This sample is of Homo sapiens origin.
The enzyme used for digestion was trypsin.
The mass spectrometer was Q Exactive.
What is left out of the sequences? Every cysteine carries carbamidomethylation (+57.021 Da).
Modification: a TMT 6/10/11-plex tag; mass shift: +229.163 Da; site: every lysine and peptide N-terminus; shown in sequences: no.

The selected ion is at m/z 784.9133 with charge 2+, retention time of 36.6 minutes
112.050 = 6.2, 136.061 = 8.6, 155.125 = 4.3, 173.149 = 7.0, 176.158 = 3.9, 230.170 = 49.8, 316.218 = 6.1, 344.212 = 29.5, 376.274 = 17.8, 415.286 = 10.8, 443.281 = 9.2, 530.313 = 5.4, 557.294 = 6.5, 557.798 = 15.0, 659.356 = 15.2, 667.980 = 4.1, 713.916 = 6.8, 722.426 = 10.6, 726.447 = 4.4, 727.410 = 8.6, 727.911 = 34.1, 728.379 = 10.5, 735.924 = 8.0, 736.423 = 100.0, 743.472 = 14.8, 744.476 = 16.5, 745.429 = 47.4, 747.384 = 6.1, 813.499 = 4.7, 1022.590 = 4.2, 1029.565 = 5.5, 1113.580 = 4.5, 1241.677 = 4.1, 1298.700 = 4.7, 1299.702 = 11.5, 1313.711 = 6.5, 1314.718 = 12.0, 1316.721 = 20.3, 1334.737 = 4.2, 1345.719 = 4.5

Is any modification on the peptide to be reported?
Yes. Modification list: phosphorylation on S5.

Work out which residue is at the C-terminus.
Lysine, K.

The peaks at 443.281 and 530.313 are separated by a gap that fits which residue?
The gap comes to 87.032. The residue that fits is serine (S), residue mass 87.032.

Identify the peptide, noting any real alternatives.
NVSES(+79.97)PNRK
Posterior probability: 99%
Other candidates: nothing close

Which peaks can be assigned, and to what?
230.170 intact tag, 316.218 a1, 344.212 b1, 376.274 y1, 415.286 a2, 443.281 b2, 530.313 b3, 659.356 b4, 726.447 y4-NH3, 728.379 b5-H3PO4, 735.924 precursor-H3PO4^2, 743.472 y4

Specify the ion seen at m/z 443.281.
m/z: 443.281 | Ion: b2 | Description: the first 2 residues (NV), charge 1+